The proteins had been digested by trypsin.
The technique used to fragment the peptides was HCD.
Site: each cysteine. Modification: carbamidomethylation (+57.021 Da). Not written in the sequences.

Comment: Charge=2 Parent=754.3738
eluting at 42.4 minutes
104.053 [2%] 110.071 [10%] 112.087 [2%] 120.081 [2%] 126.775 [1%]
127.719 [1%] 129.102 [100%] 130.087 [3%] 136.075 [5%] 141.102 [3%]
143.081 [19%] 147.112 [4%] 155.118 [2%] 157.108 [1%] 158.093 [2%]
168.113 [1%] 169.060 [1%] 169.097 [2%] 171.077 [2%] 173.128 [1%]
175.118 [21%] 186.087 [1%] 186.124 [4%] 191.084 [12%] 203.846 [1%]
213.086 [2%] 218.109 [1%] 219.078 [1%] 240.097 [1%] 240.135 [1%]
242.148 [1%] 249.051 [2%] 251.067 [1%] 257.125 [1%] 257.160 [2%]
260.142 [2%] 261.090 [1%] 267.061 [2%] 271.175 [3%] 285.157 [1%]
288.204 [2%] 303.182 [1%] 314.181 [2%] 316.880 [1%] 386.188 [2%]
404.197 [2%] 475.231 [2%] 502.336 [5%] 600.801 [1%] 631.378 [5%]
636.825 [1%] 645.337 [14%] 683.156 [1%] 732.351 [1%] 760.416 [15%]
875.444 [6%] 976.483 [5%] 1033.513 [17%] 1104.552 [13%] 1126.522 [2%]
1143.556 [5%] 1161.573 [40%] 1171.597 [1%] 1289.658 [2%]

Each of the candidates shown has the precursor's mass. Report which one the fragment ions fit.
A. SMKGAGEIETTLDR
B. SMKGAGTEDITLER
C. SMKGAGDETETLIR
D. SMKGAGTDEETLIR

D, i.e. SMKGAGTDEETLIR. Matched b and y ions per candidate: 10 for A, 12 for B, 13 for C and 15 for D.

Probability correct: 99%
Interpreted peaks:
ion	m/z
immonium M	104.05
immonium R-NH3	112.09
y1-H2O	157.11
y1-NH3	158.09
y1	175.12
int(GAG)	186.09
int(KG)	186.12
a2	191.08
b2	219.08
int(KGA)	257.16
int(MK)	260.14
y2-NH3	271.18
y2	288.20
int(KGAG)	314.18
b4-H2O	386.19
b4	404.20
b5	475.23
y4	502.34
y5	631.38
y12-NH3 2+	636.83
y12 2+	645.34
y6	760.42
y7	875.44
y8	976.48
y9	1033.51
y10	1104.55
y11-H2O	1143.56
y11	1161.57
y12	1289.66